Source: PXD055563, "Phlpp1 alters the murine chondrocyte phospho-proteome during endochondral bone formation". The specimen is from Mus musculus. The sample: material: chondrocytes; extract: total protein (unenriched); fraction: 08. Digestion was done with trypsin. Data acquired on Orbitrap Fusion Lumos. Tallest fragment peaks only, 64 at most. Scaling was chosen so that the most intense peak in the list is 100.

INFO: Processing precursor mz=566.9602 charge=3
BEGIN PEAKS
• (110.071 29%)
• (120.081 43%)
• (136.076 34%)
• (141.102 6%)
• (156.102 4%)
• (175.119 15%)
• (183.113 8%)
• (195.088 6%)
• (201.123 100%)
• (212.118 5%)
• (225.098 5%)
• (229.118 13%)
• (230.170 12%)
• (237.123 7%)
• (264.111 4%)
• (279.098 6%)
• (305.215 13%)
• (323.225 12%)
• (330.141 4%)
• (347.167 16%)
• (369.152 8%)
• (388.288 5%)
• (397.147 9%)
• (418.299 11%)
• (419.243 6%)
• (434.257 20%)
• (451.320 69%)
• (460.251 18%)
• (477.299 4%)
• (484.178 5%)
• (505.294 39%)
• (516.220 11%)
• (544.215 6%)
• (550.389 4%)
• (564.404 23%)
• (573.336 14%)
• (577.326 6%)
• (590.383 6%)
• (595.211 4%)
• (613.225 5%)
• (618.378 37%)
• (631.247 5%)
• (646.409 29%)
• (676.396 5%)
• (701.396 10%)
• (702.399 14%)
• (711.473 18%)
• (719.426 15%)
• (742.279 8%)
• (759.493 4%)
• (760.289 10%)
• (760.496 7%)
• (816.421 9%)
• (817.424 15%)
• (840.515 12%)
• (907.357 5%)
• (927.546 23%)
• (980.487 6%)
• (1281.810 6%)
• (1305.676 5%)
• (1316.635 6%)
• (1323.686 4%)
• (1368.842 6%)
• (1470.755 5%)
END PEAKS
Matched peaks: 451.32 y1 +K[+304.2071] | 564.40 y2 +L | 711.47 y3 +F | 840.52 y4 +E | 927.55 y5 +S | 1323.69 y9 | 1470.76 y10 +F | 229.12 b2 +DL | 1305.68 y9-H2O | 201.12 a2 | 397.15 int(SDGH) | 110.07 Imm-H | 120.08 Imm-F | 305.22 whole tag
Hits:
* DLFSDGHSEFLK[+304.2071] (confidence 99%)
Calculated monoisotopic mass: 1697.8585 Da | Cleavages seen: 7 of 11 | Species: Mus musculus | Observed mass: 1697.859 Da | Order not fixed by the main ion series: D1-L2, S4-H7